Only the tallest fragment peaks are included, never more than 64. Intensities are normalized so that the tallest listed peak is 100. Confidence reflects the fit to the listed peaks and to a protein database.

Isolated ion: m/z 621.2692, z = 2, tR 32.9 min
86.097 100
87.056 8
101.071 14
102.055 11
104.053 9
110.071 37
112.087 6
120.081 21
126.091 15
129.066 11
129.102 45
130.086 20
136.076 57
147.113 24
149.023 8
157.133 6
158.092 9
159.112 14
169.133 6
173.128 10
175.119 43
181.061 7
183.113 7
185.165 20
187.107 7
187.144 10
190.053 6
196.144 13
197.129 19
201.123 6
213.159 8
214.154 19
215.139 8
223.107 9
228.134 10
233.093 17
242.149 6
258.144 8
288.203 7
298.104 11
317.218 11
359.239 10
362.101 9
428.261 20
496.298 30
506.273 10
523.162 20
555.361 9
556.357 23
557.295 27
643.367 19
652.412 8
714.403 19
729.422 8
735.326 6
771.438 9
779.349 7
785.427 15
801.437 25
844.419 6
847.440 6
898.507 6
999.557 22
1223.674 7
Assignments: 147.11: y1; 228.13: b2; 129.10: y1-H2O; 130.09: y1-NH3; 86.10: imm(L/I); 87.06: imm(N); 104.05: imm(M)
Best hit: INSIM[Oxidation]MDNC[Carbamidomethyl]K 40%; alternatively INSIMM[Oxidation]DNC[Carbamidomethyl]K 20%
Likely also present: QITINDKPVGR [z=2] - 175.12: y1; 242.15: b2; 428.26: y4; 556.36: y5; 785.43: y7; 898.51: y8; 999.56: y9

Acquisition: The sample derives from Schistosoma mansoni. Enzymatic digestion was performed using trypsin.